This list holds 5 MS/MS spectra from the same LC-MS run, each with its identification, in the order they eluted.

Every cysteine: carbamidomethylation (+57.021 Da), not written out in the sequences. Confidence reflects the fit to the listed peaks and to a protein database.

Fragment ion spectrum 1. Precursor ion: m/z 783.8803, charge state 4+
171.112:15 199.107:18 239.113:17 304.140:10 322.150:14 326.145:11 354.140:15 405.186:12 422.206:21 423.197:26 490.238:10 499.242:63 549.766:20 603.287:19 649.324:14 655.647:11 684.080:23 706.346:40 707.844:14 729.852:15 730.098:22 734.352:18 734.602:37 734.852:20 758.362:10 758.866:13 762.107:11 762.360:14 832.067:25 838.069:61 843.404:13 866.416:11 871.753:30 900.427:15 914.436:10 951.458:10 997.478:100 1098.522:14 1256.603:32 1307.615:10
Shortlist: {"PTPSHTPAGAATPGRGDTPGHATPGHGGATSSAR": 0.90}
Assignments:
171.112 15 a2
199.107 18 b2
239.113 17 int HT
304.140 10 int PSH-H2O
322.150 14 int PSH
326.145 11 int SHT
354.140 15 ?
405.186 12 ?
422.206 21 y9++
423.197 26 int TPSH
490.238 10 y11-H2O++
499.242 63 y11++
549.766 20 y12++
603.287 19 b6-H2O
649.324 14 y7
655.647 11 ?
684.080 23 ?
706.346 40 y8
707.844 14 ?
729.852 15 ?
730.098 22 ?
734.352 18 y32++++
734.602 37 y32++++ iso1
734.852 20 y32++++ iso2
758.362 10 ?
758.866 13 ?
762.107 11 ?
762.360 14 ?
832.067 25 ?
838.069 61 y28+++
843.404 13 y9
866.416 11 ?
871.753 30 y29+++
900.427 15 y10
914.436 10 ?
951.458 10 ?
997.478 100 y11
1098.522 14 y12
1256.603 32 y28++
1307.615 10 ?

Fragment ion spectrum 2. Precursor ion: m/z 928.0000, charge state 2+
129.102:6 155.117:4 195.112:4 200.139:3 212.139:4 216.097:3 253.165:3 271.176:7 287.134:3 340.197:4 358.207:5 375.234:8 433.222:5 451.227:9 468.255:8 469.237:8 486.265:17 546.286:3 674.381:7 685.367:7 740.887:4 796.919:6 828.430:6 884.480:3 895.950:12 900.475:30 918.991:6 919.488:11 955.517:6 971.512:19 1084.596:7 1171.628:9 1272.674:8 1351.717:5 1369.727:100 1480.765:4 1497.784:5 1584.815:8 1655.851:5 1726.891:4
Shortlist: {"KAASQPTSLAPEKLREE": 0.99}
Assignments:
129.102 6 ?
155.117 4 ?
195.112 4 ?
200.139 3 b2
212.139 4 ?
216.097 3 int SQ
253.165 3 b3-H2O
271.176 7 b3
287.134 3 int ASQ
340.197 4 b4-H2O
358.207 5 b4
375.234 8 ?
433.222 5 ?
451.227 9 ?
468.255 8 b5-H2O
469.237 8 b5-NH3
486.265 17 b5
546.286 3 y4
674.381 7 y5
685.367 7 y12++
740.887 4 y13-NH3++
796.919 6 ?
828.430 6 y15++
884.480 3 b9
895.950 12 ?
900.475 30 y7
918.991 6 prec-H2O++
919.488 11 prec-NH3++
955.517 6 b10
971.512 19 y8
1084.596 7 y9
1171.628 9 y10
1272.674 8 y11
1351.717 5 y12-H2O
1369.727 100 y12
1480.765 4 y13-NH3
1497.784 5 y13
1584.815 8 y14
1655.851 5 y15
1726.891 4 y16

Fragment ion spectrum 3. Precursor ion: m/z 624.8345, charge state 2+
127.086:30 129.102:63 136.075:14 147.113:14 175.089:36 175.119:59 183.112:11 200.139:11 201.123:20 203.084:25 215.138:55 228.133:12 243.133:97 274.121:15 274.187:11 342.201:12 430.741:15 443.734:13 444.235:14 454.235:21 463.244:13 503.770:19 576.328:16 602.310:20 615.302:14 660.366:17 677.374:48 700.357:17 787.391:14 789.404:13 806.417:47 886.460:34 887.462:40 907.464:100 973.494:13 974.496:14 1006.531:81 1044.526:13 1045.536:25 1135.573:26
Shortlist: {"IEVTETICKR": 0.99}
Assignments:
127.086 30 ?
129.102 63 ?
136.075 14 ?
147.113 14 ?
175.089 36 ?
175.119 59 y1
183.112 11 int VT-H2O
200.139 11 ?
201.123 20 int VT
203.084 25 ?
215.138 55 a2
228.133 12 ?
243.133 97 b2
274.121 15 int IC
274.187 11 ?
342.201 12 b3
430.741 15 ?
443.734 13 ?
444.235 14 ?
454.235 21 y7++
463.244 13 y3
503.770 19 y8++
576.328 16 y4
602.310 20 ?
615.302 14 ?
660.366 17 ?
677.374 48 y5
700.357 17 ?
787.391 14 ?
789.404 13 ?
806.417 47 y6
886.460 34 ?
887.462 40 ?
907.464 100 y7
973.494 13 ?
974.496 14 ?
1006.531 81 y8
1044.526 13 ?
1045.536 25 ?
1135.573 26 y9

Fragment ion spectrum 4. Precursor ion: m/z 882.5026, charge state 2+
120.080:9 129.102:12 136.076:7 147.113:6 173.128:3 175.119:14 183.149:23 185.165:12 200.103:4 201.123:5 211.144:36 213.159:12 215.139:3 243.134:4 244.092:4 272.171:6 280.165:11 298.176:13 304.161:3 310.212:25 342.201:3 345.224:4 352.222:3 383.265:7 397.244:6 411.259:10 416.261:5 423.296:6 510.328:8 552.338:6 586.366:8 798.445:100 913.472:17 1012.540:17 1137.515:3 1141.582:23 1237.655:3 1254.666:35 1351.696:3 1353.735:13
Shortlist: {"LSPLVLEVDPN(deam)IQAVR": 0.98}
Assignments:
120.080 9 ?
129.102 12 ?
136.076 7 ?
147.113 6 ?
173.128 3 a2
175.119 14 y1
183.149 23 int PL-CO
185.165 12 int LV-CO
200.103 4 int QA
201.123 5 b2
211.144 36 int PL
213.159 12 int LV
215.139 3 int LE-CO
243.134 4 int LE
244.092 4 ?
272.171 6 ?
280.165 11 b3-H2O
298.176 13 b3
304.161 3 ?
310.212 25 int PLV
342.201 3 int VLE
345.224 4 y3
352.222 3 ?
383.265 7 a4
397.244 6 int SPLV
411.259 10 b4
416.261 5 ?
423.296 6 int PLVL
510.328 8 b5
552.338 6 int PLVLE
586.366 8 y5
798.445 100 y7
913.472 17 y8
1012.540 17 y9
1137.515 3 ?
1141.582 23 y10
1237.655 3 ?
1254.666 35 y11
1351.696 3 ?
1353.735 13 y12

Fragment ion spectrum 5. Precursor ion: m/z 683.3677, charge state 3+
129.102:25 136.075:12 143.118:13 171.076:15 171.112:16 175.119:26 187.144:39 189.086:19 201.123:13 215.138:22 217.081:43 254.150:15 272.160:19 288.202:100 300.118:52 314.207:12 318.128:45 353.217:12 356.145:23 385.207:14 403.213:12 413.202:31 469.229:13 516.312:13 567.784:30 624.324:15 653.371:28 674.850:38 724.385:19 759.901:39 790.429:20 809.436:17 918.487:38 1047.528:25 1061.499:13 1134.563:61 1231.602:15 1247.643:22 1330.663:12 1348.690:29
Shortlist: {"TDTLVAVTISEGAHHLDLR": 0.99}
Assignments:
129.102 25 ?
136.075 12 ?
143.118 13 int VA-CO
171.076 15 ?
171.112 16 int VA
175.119 26 y1
187.144 39 int TL-CO
189.086 19 a2
201.123 13 int VT
215.138 22 int TL
217.081 43 b2
254.150 15 int AVT-H2O
272.160 19 int AVT
288.202 100 y2
300.118 52 b3-H2O
314.207 12 int TLV
318.128 45 b3
353.217 12 ?
356.145 23 ?
385.207 14 ?
403.213 12 ?
413.202 31 b4-H2O
469.229 13 ?
516.312 13 y4
567.784 30 y10++
624.324 15 y11++
653.371 28 y5
674.850 38 y12++
724.385 19 y13++
759.901 39 y14++
790.429 20 y6
809.436 17 y15++
918.487 38 y8
1047.528 25 y9
1061.499 13 ?
1134.563 61 y10
1231.602 15 ?
1247.643 22 y11
1330.663 12 ?
1348.690 29 y12

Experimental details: The sample originates from Homo sapiens. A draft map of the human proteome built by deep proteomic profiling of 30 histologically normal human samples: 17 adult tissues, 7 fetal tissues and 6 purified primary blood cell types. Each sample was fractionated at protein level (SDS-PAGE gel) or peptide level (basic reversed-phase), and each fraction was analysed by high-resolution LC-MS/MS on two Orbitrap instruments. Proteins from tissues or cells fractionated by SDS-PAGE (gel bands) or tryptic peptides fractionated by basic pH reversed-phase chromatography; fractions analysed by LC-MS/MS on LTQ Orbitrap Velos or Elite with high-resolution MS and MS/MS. Sample conditions: clinical group: histologically normal; time: fetal; material: testis; extract: basic reversed-phase peptide fractionation; method: basic reversed-phase fractionation, LTQ Orbitrap Elite; fraction: 28. Fragmentation | HCD.